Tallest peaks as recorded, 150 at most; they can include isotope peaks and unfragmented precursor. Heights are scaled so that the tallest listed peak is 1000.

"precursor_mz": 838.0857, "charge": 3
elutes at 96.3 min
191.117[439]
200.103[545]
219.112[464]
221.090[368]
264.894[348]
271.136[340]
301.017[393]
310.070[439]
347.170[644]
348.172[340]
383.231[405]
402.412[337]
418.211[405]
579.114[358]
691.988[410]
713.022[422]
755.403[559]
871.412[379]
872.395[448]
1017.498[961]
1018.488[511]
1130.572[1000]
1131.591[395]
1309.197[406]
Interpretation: FAQALYGASWTSVLFDGEHATIK
Match probability: 90%
Modifications: none; Formula: C117H170N28O34; Monoisotopic mass: 2511.2434 Da; Matched intensity: 51%; Backbone bonds with an ion: 6 of 22; Source protein: Pup deamidase/depupylase (dop, A0A0K2GGI6); Residues: 444-466; Measured neutral mass: 2511.235 Da; Order not shown by the fragments: F1-A2, L5-V13, F15-D16, G17-K23
Explained peaks:
* 191.12 = a2
* 200.10 = int(AQ)
* 219.11 = b2
* 221.09 = int(YG)
* 347.17 = b3
* 348.17 = b3 13C
* 418.21 = b4
* 755.40 = y7
* 1017.50 = y9
* 1130.57 = y10

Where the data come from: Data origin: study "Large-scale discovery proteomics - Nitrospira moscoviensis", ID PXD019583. The sample is from Nitrospira moscoviensis. Experimental condition: run type: fraction series; strain: M-1; genome: NZ_CP011801.1; material: cells; medium: NOB mineral salts medium with nitrite; setting: membrane bioreactor, steady state; extract: soluble protein fraction, high pH reversed-phase fractionated; fraction: high pH fraction 2. Peptides were produced with trypsin as the protease. MS used: Q Exactive.